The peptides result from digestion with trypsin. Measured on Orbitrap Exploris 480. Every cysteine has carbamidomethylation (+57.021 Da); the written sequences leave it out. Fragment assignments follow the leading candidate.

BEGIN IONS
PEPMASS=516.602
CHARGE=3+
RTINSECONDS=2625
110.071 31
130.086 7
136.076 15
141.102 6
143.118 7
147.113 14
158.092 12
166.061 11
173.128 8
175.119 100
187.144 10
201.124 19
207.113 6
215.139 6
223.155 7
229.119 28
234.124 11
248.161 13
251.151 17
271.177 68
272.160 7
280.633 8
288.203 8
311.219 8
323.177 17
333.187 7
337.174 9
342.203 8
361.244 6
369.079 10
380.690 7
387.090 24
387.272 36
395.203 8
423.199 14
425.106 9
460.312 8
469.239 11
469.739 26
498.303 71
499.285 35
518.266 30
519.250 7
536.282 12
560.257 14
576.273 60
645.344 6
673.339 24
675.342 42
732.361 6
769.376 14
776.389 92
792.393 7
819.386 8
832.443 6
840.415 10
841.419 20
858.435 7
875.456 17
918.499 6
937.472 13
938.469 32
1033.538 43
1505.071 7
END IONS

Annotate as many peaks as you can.
110.07 Imm-H; 158.09 y1-NH3; 175.12 y1; 223.16 a2; 251.15 b2; 333.19 y3; 337.17 b6 2+; 423.20 internal HGID; 518.27 b5-H2O; 519.25 y5; 536.28 b5; 576.27 y6; 645.34 a6; 673.34 b6; 675.34 y7; 776.39 y8; 858.44 y9-NH3; 875.46 y9

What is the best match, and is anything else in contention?
LHGIDHVTVGGETGR
Confidence in the match: 0.98
Alternative assignments: none close

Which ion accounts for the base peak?
m/z 175.119 is labelled y1, which refers to the last residue (R), charge 1+.